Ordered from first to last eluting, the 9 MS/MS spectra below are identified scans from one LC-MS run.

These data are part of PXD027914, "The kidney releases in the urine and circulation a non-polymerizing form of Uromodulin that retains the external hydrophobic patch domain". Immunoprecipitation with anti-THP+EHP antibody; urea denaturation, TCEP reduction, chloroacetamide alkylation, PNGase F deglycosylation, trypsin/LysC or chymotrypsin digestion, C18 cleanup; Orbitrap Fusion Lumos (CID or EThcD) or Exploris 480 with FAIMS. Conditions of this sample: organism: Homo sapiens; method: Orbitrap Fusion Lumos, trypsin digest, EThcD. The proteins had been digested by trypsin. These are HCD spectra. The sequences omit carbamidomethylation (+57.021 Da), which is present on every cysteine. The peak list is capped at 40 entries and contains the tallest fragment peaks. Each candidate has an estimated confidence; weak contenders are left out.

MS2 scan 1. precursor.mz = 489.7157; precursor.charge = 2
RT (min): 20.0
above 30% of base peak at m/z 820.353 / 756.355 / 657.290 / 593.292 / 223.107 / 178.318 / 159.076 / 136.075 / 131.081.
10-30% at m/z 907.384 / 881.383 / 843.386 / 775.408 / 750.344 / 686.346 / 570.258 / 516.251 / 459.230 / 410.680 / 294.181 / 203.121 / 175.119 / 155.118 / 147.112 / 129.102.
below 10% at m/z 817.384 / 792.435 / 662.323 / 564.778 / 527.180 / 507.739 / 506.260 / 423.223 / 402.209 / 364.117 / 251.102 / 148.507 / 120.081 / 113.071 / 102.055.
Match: ASYSM(+15.99)EFK 99%
Labelled peaks: 147.112 y1 | 294.181 y2 | 423.223 y3 | 570.258 y4 | 657.290 y5 | 820.353 y6 | 410.680 y6^2 | 907.384 y7 | 159.076 b2 | 129.102 y1-18 | 506.260 y4-64 | 593.292 y5-64 | 756.355 y6-64 | 843.386 y7-64 | 131.081 a2 | 223.107 int. SY-28 | 251.102 int. SY | 364.117 int. SM(+15.99)E | 527.180 int. YSM(+15.99)E | 102.055 immonium E | 120.081 immonium F | 136.075 immonium Y

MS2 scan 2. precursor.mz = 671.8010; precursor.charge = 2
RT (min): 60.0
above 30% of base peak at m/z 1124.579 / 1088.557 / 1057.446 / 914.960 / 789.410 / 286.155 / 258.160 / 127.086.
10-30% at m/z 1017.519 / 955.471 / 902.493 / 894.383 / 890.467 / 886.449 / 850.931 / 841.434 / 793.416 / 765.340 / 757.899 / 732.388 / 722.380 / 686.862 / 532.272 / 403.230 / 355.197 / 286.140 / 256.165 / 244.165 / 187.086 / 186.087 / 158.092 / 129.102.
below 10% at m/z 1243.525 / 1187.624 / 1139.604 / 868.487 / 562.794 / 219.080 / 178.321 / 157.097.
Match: VWYENYDEPK 99%
Labelled peaks: 244.165 y2 | 765.340 y6 | 894.383 y7 | 1057.446 y8 | 1243.525 y9 | 286.155 b2 | 129.102 y1-18 | 355.197 y3-18 | 258.160 a2
Probably mixed in: GVVADLGTVEGAQK (2+), giving 157.097 b2 | 256.165 b3 | 403.230 y4 | 532.272 y5 | 732.388 y7 | 789.410 y8 | 902.493 y9 | 1017.519 y10 | 1088.557 y11 | 1187.624 y12

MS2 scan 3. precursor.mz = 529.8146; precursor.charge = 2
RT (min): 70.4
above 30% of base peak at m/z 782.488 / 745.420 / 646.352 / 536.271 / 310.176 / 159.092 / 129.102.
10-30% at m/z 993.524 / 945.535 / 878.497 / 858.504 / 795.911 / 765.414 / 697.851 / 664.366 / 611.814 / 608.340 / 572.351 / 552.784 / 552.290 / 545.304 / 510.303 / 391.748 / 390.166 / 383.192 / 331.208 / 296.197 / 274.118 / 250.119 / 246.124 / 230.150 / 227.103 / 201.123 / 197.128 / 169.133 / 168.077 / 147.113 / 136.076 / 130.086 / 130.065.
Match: LSLVTVDGVR 99%
Labelled peaks: 331.208 y3 | 545.304 y5 | 646.352 y6 | 745.420 y7 | 858.504 y8 | 945.535 y9 | 201.123 b2 | 296.197 b3-18
Probably mixed in: QGLTKPVSWQDLTKPEYK (4+), giving 147.113 y1 | 310.176 y2 | 536.271 y4 | 664.366 y5 | 765.414 y6 | 878.497 y7 | 993.524 y8

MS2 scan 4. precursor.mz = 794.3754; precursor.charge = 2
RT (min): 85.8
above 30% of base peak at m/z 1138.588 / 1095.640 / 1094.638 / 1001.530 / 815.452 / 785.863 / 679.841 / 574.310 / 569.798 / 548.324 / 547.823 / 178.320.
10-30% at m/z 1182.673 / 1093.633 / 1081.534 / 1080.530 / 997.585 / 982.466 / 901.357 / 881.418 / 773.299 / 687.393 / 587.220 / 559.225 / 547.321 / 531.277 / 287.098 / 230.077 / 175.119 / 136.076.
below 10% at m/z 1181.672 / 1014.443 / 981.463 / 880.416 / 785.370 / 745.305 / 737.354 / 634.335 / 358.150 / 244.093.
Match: NDGYHWQIGGWVR 99%
Labelled peaks: 175.119 y1 | 574.310 y5 | 687.393 y6 | 815.452 y7 | 1001.530 y8 | 1138.588 y9 | 569.798 y9^2 | 679.841 y11^2 | 737.354 y12^2 | 230.077 b2 | 287.098 b3 | 587.220 b5 | 773.299 b6 | 901.357 b7 | 1014.443 b8 | 559.225 a5 | 745.305 a6 | 785.370 precursor-18^2 | 785.863 precursor-17^2 | 358.150 int. GYH | 136.076 immonium Y
Probably mixed in: GADYVVTGDVTEFGR (2+), giving 244.093 b3 | 880.416 y8 | 981.463 y9 | 1080.530 y10

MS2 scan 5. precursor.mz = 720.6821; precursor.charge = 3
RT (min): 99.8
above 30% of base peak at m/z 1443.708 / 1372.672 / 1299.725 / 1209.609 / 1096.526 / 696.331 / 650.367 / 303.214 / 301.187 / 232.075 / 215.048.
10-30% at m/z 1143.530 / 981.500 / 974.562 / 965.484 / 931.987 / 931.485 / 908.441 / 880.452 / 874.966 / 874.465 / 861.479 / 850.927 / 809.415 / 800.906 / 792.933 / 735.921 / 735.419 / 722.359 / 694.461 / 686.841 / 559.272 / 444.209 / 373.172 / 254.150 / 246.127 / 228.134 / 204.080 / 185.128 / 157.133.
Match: ACIDTGVAYLDTAIHEEPGK 99%
Labelled peaks: 301.187 y3 | 559.272 y5 | 696.331 y6 | 809.415 y7 | 880.452 y8 | 981.500 y9 | 1096.526 y10 | 1209.609 y11 | 1372.672 y12 | 686.841 y12^2 | 1443.708 y13 | 722.359 y13^2 | 850.927 y16^2 | 908.441 y17^2 | 232.075 b2 | 204.080 a2 | 157.133 int. AI-28 | 185.128 int. AI | 228.134 int. GVA | 373.172 int. DTGV

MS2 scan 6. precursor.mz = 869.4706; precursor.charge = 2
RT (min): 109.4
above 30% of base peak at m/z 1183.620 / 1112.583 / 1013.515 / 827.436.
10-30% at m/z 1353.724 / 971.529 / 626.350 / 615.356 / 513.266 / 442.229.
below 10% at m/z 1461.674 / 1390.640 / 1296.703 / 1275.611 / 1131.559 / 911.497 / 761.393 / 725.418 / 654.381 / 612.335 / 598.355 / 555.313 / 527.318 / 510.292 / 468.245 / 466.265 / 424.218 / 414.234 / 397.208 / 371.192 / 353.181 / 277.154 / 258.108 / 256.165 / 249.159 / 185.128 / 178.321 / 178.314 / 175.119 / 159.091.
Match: LAAEGLAVWPDAQAVAR 99%
Labelled peaks: 175.119 y1 | 615.356 y6 | 827.436 y8 | 1013.515 y9 | 1112.583 y10 | 1183.620 y11 | 1296.703 y12 | 1353.724 y13 | 185.128 b2 | 256.165 b3 | 442.229 b5 | 555.313 b6 | 626.350 b7 | 725.418 b8 | 911.497 b9 | 424.218 b5-18 | 414.234 a5 | 527.318 a6 | 598.355 a7 | 258.108 int. AEG | 371.192 int. AEGL | 159.091 immonium W

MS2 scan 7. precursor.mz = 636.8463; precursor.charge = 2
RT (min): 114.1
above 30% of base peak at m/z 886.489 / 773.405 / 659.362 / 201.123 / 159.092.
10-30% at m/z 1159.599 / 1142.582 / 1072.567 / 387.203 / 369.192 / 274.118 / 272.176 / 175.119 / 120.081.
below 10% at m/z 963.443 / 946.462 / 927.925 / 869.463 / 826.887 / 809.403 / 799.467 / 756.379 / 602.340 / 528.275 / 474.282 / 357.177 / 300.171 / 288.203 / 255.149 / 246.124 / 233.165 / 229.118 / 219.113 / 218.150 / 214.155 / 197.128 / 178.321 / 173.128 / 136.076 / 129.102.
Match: LSWLNGQWLR 90%; alternatively LSWLNGQWIR 10%
Labelled peaks (top candidate): 175.119 y1 | 288.203 y2 | 474.282 y3 | 602.340 y4 | 659.362 y5 | 773.405 y6 | 886.489 y7 | 1072.567 y8 | 1159.599 y9 | 201.123 b2 | 387.203 b3 | 756.379 y6-17 | 869.463 y7-17 | 528.275 y8-17^2 | 1142.582 y9-17 | 369.192 b3-18 | 173.128 a2 | 246.124 int. SW-28 | 272.176 int. WL-28 | 274.118 int. SW | 300.171 int. WL | 159.092 immonium W

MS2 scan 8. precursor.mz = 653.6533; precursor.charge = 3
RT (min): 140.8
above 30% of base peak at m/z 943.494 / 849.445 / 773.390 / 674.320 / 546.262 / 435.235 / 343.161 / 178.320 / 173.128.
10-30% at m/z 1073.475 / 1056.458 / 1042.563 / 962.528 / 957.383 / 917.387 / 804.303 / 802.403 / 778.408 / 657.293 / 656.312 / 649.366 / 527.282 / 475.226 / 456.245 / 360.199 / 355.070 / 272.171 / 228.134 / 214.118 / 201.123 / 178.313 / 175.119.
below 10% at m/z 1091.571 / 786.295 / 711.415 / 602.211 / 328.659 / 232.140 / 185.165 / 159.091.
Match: TTCFYMIVGLVQADQGR 99%
Labelled peaks: 175.119 y1 | 232.140 y2 | 360.199 y3 | 475.226 y4 | 546.262 y5 | 674.320 y6 | 773.390 y7 | 943.494 y9 | 1042.563 y10 | 804.303 b6 | 917.387 b7 | 1073.475 b9 | 656.312 y6-18 | 657.293 y6-17 | 328.659 y6-18^2 | 786.295 b6-18 | 228.134 int. VQ | 602.211 int. CFYM

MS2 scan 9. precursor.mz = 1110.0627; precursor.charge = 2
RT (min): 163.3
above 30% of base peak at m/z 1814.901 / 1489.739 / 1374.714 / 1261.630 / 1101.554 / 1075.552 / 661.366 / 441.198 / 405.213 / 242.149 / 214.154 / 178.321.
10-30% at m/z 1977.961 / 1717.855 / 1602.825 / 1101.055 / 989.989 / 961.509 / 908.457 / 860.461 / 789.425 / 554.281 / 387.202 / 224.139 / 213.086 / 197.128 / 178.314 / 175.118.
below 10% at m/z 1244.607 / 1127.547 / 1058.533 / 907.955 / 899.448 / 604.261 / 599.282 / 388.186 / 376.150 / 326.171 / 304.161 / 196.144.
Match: QLYPDLDLWNTAQPFLER 99%
Labelled peaks: 175.118 y1 | 304.161 y2 | 661.366 y5 | 789.425 y6 | 860.461 y7 | 961.509 y8 | 1075.552 y9 | 1261.630 y10 | 1374.714 y11 | 1489.739 y12 | 1602.825 y13 | 1717.855 y14 | 1814.901 y15 | 907.955 y15^2 | 1977.961 y16 | 242.149 b2 | 405.213 b3 | 1058.533 y9-17 | 1244.607 y10-17 | 899.448 y15-17^2 | 224.139 b2-18 | 387.202 b3-18 | 388.186 b3-17 | 599.282 b5-18 | 1127.547 b9-17 | 214.154 a2 | 1101.055 precursor-18^2 | 1101.554 precursor-17^2 | 213.086 int. PD | 326.171 int. PDL | 376.150 int. YPD | 441.198 int. PDLD | 554.281 int. PDLDL | 908.457 y15^2 13C